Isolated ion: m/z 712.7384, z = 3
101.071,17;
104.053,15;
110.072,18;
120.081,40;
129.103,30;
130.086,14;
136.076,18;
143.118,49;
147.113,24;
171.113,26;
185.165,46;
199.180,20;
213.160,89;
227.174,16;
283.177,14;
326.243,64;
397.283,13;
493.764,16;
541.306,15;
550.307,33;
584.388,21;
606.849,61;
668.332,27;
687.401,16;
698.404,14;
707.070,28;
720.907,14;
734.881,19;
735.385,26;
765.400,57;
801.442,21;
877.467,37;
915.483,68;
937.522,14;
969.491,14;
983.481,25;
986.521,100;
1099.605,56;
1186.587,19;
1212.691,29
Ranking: {"IIRPSETAGRYITYRLVQ": 0.60}
Matched peaks: 877.467 -> y15^2, 707.070 -> prec-NH3^3, 199.180 -> a2, 136.076 -> Y immonium, 101.071 -> Q immonium, 227.174 -> b2, 541.306 -> b10^2, 937.522 -> b16-NH3^2, 720.907 -> y12^2
Probably mixed in: LVILANNCPALRK [z=2] - 147.113 -> y1, 213.160 -> b2, 326.243 -> b3, 584.388 -> y5, 687.401 -> y6, 801.442 -> y7, 915.483 -> y8, 986.521 -> y9, 1099.605 -> y10, 1212.691 -> y11

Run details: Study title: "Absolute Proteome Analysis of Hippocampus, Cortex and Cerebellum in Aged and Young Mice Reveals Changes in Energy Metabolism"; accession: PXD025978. Material from Mus musculus was analysed. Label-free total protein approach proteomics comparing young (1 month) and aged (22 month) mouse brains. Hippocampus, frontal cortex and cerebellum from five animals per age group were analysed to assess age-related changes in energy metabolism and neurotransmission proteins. The sample: strain: C57BL/10J; extract: SDS lysate, MED FASP LysC and trypsin digest. The peptides result from digestion with trypsin. Spectra were recorded on Q Exactive HF using HCD fragmentation.